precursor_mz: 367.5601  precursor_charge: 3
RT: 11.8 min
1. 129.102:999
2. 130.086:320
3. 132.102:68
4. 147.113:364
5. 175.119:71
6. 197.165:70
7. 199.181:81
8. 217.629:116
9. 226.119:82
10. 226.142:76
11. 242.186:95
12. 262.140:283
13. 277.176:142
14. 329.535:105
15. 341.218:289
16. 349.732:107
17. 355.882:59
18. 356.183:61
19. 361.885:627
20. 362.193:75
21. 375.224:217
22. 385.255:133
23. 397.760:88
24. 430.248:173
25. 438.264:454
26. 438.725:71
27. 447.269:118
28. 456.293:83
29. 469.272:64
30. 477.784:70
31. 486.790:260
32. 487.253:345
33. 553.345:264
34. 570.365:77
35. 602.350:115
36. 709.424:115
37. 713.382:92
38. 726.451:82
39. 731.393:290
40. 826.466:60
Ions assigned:
y1+ +K: 147.113
y2+ +D: 262.140
y3+ +I: 375.224
y6+ +GGL: 602.350
y7+ +E: 731.393
y8++ +K: 430.248
y9++ +L: 486.790
b2+ +KL: 242.186
b7+: 726.451
b9++ +ID: 477.784
y1-H2O+: 129.102
y1-NH3+: 130.086
y7-H2O+: 713.382
b7-NH3+: 709.424
b9-NH3++: 469.272
parent-NH3+++: 361.885
internal GGLI: 341.218
ID: KLKEGGLIDK 99%
Modifications: none; Formula: C49H89N13O15; Calculated mass: 1099.6601 Da; Precursor mass error: -1.5 ppm; Share of listed intensity explained: 61%; Protein match: Histone acetyltransferase KAT2A (KAT2A, Q92830); Location: 828-837; Protein's organism: Homo sapiens; Neutral mass: 1099.658 Da; Order not fixed by the main ion series: G5-L7

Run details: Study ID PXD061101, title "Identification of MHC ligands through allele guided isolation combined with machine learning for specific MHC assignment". The sample material stems from Homo sapiens. Sample details: strain: LP-1; material: cell line MHC class I immunopeptides; extract: 50% acetonitrile C18 elution. No protease digestion was performed before the peptides were measured. Instrument used: Q Exactive. Fragmentation used: HCD.